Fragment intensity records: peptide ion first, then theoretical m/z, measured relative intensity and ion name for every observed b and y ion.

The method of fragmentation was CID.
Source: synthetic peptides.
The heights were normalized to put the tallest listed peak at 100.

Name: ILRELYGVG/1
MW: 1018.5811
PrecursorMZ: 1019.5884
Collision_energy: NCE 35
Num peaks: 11
383.28 30 b3
395.19 2 y4
508.28 1 y5
512.32 21 b4
625.40 18 b5
637.32 1 y6
788.47 31 b6
793.42 30 y7
845.49 45 b7
906.50 14 y8
944.56 100 b8

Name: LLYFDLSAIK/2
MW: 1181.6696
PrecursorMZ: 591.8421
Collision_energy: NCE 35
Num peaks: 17
227.18 19 b2
331.23 2 y3
390.24 7 b3
418.27 5 y4
478.76 20 y8(2+)
531.35 4 y5
535.30 2 y9(2+)
537.31 4 b4
646.38 12 y6
652.33 2 b5
765.42 3 b6
793.45 28 y7
852.45 2 b7
923.49 1 b8
956.51 100 y8
1036.57 6 b9
1069.59 3 y9

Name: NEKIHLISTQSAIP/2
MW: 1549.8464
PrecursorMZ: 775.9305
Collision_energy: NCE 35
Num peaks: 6
590.34 2 y11(2+)
622.33 1 b5
661.86 11 b12(2+)
718.40 100 b13(2+)
735.41 2 b6
848.50 5 b7

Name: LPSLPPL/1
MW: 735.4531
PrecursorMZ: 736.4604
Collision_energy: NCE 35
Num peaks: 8
229.15 13 y2
298.18 1 b3
326.21 100 y3
411.26 4 b4
439.29 4 y4
508.31 7 b5
605.37 11 b6
623.38 6 y6

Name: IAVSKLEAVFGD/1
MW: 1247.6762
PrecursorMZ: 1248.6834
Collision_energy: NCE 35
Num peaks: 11
499.32 4 b5
612.41 9 b6
741.45 16 b7
750.37 1 y7
812.49 22 b8
878.46 3 y8
911.56 100 b9
965.49 7 y9
1058.62 91 b10
1064.56 4 y10
1115.65 47 b11

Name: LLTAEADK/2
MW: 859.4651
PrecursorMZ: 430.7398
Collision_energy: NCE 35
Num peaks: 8
227.18 33 b2
317.66 1 y6(2+)
328.22 3 b3
333.18 1 y3
462.22 2 y4
533.26 7 y5
634.30 100 y6
747.39 3 y7

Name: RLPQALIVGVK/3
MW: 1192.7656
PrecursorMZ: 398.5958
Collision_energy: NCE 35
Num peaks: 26
147.11 8 y1
184.13 2 b3(2+)
201.64 3 y4(2+)
246.18 7 y2
248.16 34 b4(2+)
258.18 10 y5(2+)
270.19 11 b2
283.67 58 b5(2+)
303.20 41 y3
314.72 32 y6(2+)
340.22 70 b6(2+)
350.24 8 y7(2+)
367.25 5 b3
402.27 5 y4
446.29 44 b8(2+)
462.80 2 y9(2+)
474.80 15 b9(2+)
495.30 28 b4
515.36 100 y5
519.34 3 y10(2+)
524.34 19 b10(2+)
566.34 65 b5
628.44 34 y6
679.42 23 b6
699.48 25 y7
792.51 4 b7

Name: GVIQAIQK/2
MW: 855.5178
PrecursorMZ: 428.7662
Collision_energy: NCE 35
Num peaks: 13
147.11 11 y1
157.10 11 b2
270.18 18 b3
275.17 9 y2
350.72 100 y6(2+)
388.26 9 y3
398.24 9 b4
459.29 22 y4
469.28 9 b5
582.36 18 b6
587.35 48 y5
700.44 50 y6
710.42 35 b7

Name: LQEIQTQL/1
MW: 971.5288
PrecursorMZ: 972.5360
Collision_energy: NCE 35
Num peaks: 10
361.21 4 y3
371.19 20 b3
484.28 17 b4
489.27 23 y4
602.35 12 y5
612.34 40 b5
713.38 64 b6
731.39 8 y6
841.44 100 b7
859.45 6 y7

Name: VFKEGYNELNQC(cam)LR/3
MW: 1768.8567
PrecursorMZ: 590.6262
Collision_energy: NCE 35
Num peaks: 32
175.12 3 y1
247.14 9 b2
288.20 11 y2
345.67 11 y5(2+)
375.24 3 b3
402.21 15 y6(2+)
419.71 1 b7(2+)
448.23 23 y3
466.73 4 y7(2+)
484.23 20 b8(2+)
504.28 3 b4
523.76 7 y8(2+)
540.77 41 b9(2+)
561.30 2 b5
576.29 36 y4
597.79 5 b10(2+)
605.29 3 y9(2+)
633.80 1 y10(2+)
661.82 7 b11(2+)
690.34 100 y5
698.32 7 y11(2+)
724.37 8 b6
741.84 3 b12(2+)
762.37 43 y12(2+)
798.38 6 b13(2+)
803.42 22 y6
835.90 14 y13(2+)
838.41 4 b7
932.46 4 y7
967.45 17 b8
1080.54 6 b9
1194.58 2 b10